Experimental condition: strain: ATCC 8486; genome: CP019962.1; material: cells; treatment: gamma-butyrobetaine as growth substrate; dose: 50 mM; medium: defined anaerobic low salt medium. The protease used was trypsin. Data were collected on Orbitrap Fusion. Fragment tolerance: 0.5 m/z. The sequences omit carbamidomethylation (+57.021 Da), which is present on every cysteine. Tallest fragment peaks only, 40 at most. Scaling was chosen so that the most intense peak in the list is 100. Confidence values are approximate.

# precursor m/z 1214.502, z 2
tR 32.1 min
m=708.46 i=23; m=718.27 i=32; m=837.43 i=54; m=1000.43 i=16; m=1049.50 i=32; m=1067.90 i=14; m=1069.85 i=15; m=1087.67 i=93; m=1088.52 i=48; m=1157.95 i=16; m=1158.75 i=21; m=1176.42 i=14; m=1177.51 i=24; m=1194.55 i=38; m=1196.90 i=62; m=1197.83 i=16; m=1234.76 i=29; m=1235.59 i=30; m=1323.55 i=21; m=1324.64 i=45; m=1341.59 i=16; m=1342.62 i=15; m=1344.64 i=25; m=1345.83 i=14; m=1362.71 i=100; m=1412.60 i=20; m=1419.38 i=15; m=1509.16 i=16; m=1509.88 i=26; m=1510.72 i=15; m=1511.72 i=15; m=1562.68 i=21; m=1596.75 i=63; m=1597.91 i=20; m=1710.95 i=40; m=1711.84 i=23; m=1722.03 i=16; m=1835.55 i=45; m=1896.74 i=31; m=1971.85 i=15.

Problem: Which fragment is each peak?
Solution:
m/z 708.46: y6
m/z 837.43: y7 +E
m/z 1000.43: y8 +Y
m/z 1087.67: y9 +S
m/z 1234.76: y10 +F
m/z 1362.71: y11 +Q
m/z 1509.88: y12 +F
m/z 1596.75: y13 +S
m/z 1710.95: y14 +N
m/z 1896.74: y16 +GE
m/z 1157.95: y19²⁺ +CEE
m/z 718.27: b6
m/z 1194.55: b10
m/z 1341.59: b11 +F
m/z 1835.55: b15
m/z 1344.64: y11-H2O
m/z 1049.50: b9-NH3
m/z 1176.42: b10-H2O
m/z 1177.51: b10-NH3
m/z 1323.55: b11-H2O
m/z 1324.64: b11-NH3
m/z 1088.52: y9 13C
m/z 1342.62: b11 13C
m/z 1345.83: y11-H2O 13C
m/z 1510.72: y12 13C
m/z 1597.91: y13 13C
m/z 1711.84: y14 13C

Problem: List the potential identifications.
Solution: LCEEGENSFQFSYEDDMSIK (confidence 0.99)